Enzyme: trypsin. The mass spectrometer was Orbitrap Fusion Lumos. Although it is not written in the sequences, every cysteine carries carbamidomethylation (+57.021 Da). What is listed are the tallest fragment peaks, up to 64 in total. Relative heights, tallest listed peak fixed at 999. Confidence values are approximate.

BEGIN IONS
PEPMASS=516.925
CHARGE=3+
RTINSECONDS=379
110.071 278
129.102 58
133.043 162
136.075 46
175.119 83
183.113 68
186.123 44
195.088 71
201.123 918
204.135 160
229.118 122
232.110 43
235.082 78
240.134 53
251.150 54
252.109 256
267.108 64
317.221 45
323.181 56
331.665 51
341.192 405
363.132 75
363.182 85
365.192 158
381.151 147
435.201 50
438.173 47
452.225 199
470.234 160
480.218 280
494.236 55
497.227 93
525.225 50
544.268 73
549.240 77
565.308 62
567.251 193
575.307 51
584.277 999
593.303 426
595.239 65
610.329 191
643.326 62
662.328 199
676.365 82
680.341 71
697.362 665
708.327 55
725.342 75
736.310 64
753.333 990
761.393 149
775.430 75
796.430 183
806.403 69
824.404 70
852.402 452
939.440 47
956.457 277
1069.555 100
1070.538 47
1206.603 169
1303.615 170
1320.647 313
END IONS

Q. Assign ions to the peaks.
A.
  204.135 y2+
  341.192 y3+
  470.234 y4+
  584.277 y5+
  697.362 y6+
  796.430 y7+
  956.457 y8+
  1206.603 y10+
  1320.647 y11+
  229.118 b2+
  480.218 b4+
  593.303 b5+
  753.333 b6+
  852.402 b7+
  129.102 y1-H2O+
  186.123 y2-H2O+
  323.181 y3-H2O+
  452.225 y4-H2O+
  567.251 y5-NH3+
  680.341 y6-NH3+
  939.440 y8-NH3+
  1303.615 y11-NH3+
  736.310 b6-NH3+
  201.123 a2+
  565.308 a5+
  725.342 a6+
  824.404 a7+
  195.088 int. HG
  251.150 int. HI
  252.109 int. NH
  267.108 int. EH
  365.192 int. LNH
  381.151 int. NEH
  438.173 int. NEHG
  494.236 int. INEH
  525.225 int. NHIC
  110.071 imm H
  133.043 imm C(cam)

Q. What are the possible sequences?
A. DLNHICVINEHGK
Est. probability: 0.99